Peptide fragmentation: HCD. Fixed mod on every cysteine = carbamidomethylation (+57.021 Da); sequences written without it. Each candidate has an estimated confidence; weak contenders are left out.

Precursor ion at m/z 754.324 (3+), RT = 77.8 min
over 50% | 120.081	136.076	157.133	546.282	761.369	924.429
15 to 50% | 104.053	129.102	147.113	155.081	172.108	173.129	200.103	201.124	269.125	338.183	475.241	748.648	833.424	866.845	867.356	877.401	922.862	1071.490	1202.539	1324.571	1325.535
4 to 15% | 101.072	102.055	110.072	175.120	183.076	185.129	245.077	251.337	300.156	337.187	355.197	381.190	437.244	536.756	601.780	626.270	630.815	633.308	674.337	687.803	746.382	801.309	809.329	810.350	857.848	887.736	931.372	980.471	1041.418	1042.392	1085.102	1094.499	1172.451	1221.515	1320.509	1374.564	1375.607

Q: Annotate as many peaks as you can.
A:
m/z 101.072: a1
m/z 102.055: immonium E
m/z 104.053: immonium M
m/z 110.072: immonium H
m/z 120.081: immonium F
m/z 136.076: immonium Y
m/z 172.108: a2
m/z 173.129: int SL-CO
m/z 175.120: y1
m/z 183.076: b2-NH3
m/z 200.103: b2
m/z 201.124: int SL
m/z 245.077: int ED
m/z 269.125: b3-H2O
m/z 338.183: y2
m/z 381.190: y6++
m/z 475.241: y3
m/z 546.282: y4
m/z 601.780: y9++
m/z 626.270: b6-H2O
m/z 674.337: y5
m/z 687.803: y11++
m/z 748.648: precursor-NH3+++
m/z 761.369: y6
m/z 809.329: y13++
m/z 857.848: y14-H2O++
m/z 866.845: y14++
m/z 922.862: y15-NH3++
m/z 924.429: y7
m/z 931.372: y15++
m/z 1041.418: b10-H2O
m/z 1042.392: b10-NH3
m/z 1071.490: y8
m/z 1172.451: b11-H2O
m/z 1202.539: y9
m/z 1320.509: b12-NH3
m/z 1374.564: y11

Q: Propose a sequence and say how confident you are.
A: QASLEDENGDMFYSQAHYR
Conf.: 0.99

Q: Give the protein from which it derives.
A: Bile acid-CoA:amino acid N-acyltransferase (BAAT, Q14032), residues 33 to 51.

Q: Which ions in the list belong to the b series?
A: b2.